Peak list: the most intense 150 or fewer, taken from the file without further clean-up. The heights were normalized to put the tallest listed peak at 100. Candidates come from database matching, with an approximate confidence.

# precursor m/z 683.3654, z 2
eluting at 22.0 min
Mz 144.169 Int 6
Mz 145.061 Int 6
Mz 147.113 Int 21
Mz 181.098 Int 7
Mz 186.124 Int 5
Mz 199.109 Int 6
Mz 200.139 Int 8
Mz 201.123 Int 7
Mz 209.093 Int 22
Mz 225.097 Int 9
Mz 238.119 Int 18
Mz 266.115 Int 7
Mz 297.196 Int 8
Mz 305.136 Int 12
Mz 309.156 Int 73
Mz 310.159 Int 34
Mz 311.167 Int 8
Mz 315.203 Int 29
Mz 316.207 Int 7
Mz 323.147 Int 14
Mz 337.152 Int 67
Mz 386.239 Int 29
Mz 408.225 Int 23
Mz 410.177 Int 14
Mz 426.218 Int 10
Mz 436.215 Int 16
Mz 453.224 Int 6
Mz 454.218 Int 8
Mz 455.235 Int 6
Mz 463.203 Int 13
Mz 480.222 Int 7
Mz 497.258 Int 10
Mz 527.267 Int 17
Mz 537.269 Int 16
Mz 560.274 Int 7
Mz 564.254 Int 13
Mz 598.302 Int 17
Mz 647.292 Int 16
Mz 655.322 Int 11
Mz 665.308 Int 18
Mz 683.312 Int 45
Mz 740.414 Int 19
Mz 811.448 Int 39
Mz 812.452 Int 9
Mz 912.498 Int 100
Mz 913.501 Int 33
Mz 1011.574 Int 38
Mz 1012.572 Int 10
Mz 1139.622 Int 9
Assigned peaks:
147.113	y1
199.109	a2
200.139	y2-H2O
201.123	y2-NH3
209.093	b2-H2O
266.115	b3-H2O
315.203	y3
316.207	y3 iso1
337.152	b4-H2O
386.239	y4
426.218	int AK(bio)
436.215	b5-H2O
497.258	int AK(bio)A
527.267	int TAK(bio)
537.269	b6-H2O
598.302	int TAK(bio)A
740.414	y5
811.448	y6
812.452	y6 iso1
912.498	y7
913.501	y7 iso1
1011.574	y8
1012.572	y8 iso1
1139.622	y10
Assignment: EPGAVTAK(bio)APAK
Assignment confidence: probable, 90%
Modifications: biotinylation on K8
Formula: C60H100N16O18S
Intensity explained: 59%
Bonds covered: 8 of 11

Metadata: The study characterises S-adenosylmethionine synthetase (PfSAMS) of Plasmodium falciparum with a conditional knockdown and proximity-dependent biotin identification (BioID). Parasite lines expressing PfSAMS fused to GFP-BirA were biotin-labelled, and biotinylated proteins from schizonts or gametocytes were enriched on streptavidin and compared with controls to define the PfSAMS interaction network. Experimental condition: organism: Plasmodium falciparum; strain: NF54; extract: streptavidin pull-down of biotinylated proteins; method: nanoLC-MS/MS Orbitrap Exploris 480 DDA positive mode. Cleaved with trypsin. Fragmentation was done with HCD.